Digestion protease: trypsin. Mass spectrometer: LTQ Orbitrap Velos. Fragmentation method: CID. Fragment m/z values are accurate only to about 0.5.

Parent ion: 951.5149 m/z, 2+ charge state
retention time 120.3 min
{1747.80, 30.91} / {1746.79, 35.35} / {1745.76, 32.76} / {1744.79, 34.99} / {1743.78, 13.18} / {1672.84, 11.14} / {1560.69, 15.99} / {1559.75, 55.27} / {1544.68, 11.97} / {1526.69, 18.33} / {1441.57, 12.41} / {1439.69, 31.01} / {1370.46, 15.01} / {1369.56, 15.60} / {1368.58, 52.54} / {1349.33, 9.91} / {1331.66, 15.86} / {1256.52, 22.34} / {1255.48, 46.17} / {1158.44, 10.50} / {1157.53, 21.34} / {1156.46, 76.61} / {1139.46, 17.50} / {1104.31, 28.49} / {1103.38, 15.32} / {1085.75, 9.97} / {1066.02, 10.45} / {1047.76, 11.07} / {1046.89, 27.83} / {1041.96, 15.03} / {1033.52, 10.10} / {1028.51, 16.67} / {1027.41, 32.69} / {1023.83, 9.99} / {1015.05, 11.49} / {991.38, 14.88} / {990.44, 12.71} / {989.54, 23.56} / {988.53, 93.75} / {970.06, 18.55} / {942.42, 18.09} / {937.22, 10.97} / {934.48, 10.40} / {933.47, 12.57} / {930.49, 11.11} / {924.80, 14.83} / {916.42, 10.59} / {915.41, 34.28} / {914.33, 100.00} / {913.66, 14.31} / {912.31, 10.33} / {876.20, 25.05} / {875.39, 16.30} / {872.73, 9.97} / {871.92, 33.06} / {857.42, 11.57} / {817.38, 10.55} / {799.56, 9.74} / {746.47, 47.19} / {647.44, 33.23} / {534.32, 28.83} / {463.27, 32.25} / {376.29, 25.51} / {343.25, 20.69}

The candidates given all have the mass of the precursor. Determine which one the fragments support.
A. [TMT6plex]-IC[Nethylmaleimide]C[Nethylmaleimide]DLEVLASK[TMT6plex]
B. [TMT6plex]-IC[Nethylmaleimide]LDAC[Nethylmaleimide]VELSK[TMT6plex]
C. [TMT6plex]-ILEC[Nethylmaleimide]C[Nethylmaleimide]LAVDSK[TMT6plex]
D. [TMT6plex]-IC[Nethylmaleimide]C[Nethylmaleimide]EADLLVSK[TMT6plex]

Option A. Ion matches (b and y): 19 for A, 9 for B, 7 for C and 9 for D.

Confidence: confident, 99%
Peaks accounted for:
343.25	b1
376.29	y1
463.27	y2
534.32	y3
647.44	y4
746.47	y5
875.39	y6
914.33	b4
915.41	b4 M+1
942.42	prec-H2O²⁺
988.53	y7
989.54	y7 M+1
1027.41	b5
1028.51	b5 M+1
1156.46	b6
1157.53	b6 M+1
1255.48	b7
1256.52	b7 M+1
1331.66	y9
1368.58	b8
1369.56	b8 M+1
1439.69	b9
1526.69	b10
1559.75	y10
1560.69	y10 M+1